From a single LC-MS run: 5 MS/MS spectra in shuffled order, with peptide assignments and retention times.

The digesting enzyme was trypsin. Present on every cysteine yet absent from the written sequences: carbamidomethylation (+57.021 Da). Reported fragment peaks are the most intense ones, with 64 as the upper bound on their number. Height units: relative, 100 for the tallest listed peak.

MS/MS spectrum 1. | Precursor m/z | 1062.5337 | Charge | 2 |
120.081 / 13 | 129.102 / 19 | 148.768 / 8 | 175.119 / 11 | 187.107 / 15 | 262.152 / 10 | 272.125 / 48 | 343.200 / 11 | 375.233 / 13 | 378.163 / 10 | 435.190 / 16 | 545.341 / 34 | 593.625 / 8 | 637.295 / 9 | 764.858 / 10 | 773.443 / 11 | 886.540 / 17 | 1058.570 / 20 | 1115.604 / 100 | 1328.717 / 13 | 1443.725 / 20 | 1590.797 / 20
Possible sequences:
  GVDVYFDNVGGDILDAVLSR 99%
Identified fragments:
* 120.081 = imm(F)
* 129.102 = a2
* 175.119 = y1
* 262.152 = y2
* 272.125 = b3
* 375.233 = y3
* 378.163 = int. DVY
* 545.341 = y5
* 773.443 = y7
* 886.540 = y8
* 1058.570 = y10
* 1115.604 = y11
* 1328.717 = y13
* 1443.725 = y14
* 1590.797 = y15
Eluted at 78.7 min

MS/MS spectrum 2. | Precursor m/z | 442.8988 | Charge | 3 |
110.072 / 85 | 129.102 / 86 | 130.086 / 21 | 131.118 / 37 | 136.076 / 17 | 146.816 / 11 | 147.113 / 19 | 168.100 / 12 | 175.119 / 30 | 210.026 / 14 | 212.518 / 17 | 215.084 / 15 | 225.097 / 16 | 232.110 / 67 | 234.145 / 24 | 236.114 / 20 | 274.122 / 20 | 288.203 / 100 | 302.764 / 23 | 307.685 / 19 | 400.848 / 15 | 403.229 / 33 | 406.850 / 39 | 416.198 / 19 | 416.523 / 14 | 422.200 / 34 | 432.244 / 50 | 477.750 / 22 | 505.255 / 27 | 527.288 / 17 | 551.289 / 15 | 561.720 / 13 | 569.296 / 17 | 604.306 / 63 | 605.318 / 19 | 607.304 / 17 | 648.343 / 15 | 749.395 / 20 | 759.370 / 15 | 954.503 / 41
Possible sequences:
  ICVGAEKHPTSK 99%
Identified fragments:
* 110.072 = imm(H)
* 129.102 = y1-H2O
* 130.086 = y1-NH3
* 147.113 = y1
* 168.100 = y3²⁺
* 234.145 = y2
* 274.122 = b2
* 432.244 = y4
* 477.750 = y9²⁺
* 527.288 = y10²⁺
* 551.289 = y5-H2O
* 607.304 = y11²⁺
* 954.503 = y9
Eluted at 16.8 min

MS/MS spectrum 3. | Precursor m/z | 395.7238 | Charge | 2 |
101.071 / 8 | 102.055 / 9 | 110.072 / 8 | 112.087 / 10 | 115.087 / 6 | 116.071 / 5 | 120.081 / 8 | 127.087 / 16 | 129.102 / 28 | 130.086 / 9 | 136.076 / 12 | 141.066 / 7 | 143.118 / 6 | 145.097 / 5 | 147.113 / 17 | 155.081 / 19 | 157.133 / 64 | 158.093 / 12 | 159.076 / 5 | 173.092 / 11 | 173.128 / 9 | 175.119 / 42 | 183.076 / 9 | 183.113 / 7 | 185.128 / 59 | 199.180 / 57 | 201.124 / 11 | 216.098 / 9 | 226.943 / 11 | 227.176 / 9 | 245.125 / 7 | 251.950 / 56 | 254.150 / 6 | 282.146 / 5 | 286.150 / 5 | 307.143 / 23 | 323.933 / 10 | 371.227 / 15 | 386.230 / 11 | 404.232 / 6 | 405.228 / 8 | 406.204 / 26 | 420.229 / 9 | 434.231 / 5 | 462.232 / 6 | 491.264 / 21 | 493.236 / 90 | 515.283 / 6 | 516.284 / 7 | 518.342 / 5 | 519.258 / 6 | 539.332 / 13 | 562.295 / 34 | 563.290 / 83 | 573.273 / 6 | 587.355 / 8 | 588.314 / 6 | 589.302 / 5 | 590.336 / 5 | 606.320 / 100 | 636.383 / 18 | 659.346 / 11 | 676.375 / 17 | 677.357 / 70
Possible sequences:
  IALSGSSR 99%
Identified fragments:
* 112.087 = imm(R-NH3)
* 157.133 = a2
* 158.093 = y1-NH3
* 173.128 = int. LS-CO
* 175.119 = y1
* 183.113 = int. LS-H2O
* 185.128 = b2
* 201.124 = int. LS
* 245.125 = y2-NH3
* 406.204 = y4
* 493.236 = y5
* 588.314 = y6-H2O
* 606.320 = y6
* 659.346 = y7-H2O
* 677.357 = y7
Eluted at 23.5 min

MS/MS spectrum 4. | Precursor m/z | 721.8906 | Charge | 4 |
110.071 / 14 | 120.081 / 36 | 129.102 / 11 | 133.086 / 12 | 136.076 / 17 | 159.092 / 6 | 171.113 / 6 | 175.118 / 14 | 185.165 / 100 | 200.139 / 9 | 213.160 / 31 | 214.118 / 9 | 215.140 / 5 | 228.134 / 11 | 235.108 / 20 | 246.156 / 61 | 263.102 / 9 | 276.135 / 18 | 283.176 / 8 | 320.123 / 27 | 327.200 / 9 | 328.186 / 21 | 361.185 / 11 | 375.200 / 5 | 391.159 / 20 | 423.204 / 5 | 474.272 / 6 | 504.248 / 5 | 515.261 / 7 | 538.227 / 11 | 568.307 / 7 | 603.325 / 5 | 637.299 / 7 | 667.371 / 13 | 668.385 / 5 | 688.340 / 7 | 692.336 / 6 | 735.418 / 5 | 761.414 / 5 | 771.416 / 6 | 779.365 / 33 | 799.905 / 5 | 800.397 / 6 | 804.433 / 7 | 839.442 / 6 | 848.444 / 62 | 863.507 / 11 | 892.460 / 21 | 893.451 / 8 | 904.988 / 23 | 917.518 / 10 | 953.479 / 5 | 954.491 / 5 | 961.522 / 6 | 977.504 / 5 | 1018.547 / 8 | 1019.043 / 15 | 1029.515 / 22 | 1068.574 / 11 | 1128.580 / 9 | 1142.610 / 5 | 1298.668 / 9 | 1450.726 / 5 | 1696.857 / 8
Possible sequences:
  IVDFGAFVNILPGKDGLVHISMLSDAR 99%
Identified fragments:
* 110.071 = imm(H)
* 120.081 = imm(F)
* 171.113 = int. GL
* 175.118 = y1
* 185.165 = a2
* 200.139 = int. NI-CO
* 213.160 = b2
* 214.118 = int. VN
* 228.134 = int. NI
* 235.108 = int. DF-CO
* 246.156 = y2
* 263.102 = int. DF
* 276.135 = int. FGA
* 283.176 = int. PGK
* 320.123 = int. DFG
* 327.200 = int. VNI
* 328.186 = b3
* 361.185 = y3
* 375.200 = int. GAFV
* 391.159 = int. DFGA
* 423.204 = int. FGAF
* 474.272 = int. FVNI
* 515.261 = y9²⁺
* 568.307 = int. PGKDGL
* 692.336 = y6
* 761.414 = y21³⁺
* 771.416 = y14²⁺
* 779.365 = y7
* 799.905 = y15²⁺
* 839.442 = y16-H2O²⁺
* 848.444 = y16²⁺
* 892.460 = y8
* 904.988 = y17²⁺
* 961.522 = y18²⁺
* 1018.547 = y19²⁺
* 1019.043 = y19²⁺ 13C
* 1029.515 = y9
* 1128.580 = y10
* 1298.668 = y12
Eluted at 73.7 min

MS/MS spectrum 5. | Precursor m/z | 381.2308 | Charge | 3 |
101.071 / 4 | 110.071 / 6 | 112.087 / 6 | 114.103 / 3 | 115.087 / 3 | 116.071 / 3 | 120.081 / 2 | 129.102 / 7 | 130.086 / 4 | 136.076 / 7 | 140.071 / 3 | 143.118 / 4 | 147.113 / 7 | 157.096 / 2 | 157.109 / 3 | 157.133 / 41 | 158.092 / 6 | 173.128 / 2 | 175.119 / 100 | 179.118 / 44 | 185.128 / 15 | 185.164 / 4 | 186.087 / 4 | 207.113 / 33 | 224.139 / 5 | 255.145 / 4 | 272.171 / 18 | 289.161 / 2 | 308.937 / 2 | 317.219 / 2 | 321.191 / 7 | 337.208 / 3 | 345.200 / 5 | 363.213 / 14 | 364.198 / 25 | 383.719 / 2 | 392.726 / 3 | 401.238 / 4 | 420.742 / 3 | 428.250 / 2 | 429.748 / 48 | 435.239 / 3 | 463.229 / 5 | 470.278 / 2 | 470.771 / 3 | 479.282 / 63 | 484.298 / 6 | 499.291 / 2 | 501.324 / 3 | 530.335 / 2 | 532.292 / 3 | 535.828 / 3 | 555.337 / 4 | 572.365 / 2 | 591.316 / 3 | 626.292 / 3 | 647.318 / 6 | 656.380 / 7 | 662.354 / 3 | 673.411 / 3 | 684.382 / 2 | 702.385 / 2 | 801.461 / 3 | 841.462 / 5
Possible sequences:
  ALVGQTAGIRR 99%
Identified fragments:
* 101.071 = imm(Q)
* 112.087 = imm(R-NH3)
* 129.102 = int. VG-CO
* 157.096 = int. VG
* 157.109 = y1-H2O
* 157.133 = a2
* 158.092 = y1-NH3
* 175.119 = y1
* 185.128 = b2
* 186.087 = int. GQ
* 337.208 = y6²⁺
* 392.726 = y7-NH3²⁺
* 401.238 = y7²⁺
* 420.742 = y8-H2O²⁺
* 429.748 = y8²⁺
* 470.278 = y9-H2O²⁺
* 470.771 = y9-NH3²⁺
* 479.282 = y9²⁺
* 484.298 = y4-NH3
* 501.324 = y4
* 535.828 = y10²⁺
* 555.337 = y5-NH3
* 572.365 = y5
* 656.380 = y6-NH3
* 673.411 = y6
* 801.461 = y7
* 841.462 = y8-NH3
Eluted at 27.6 min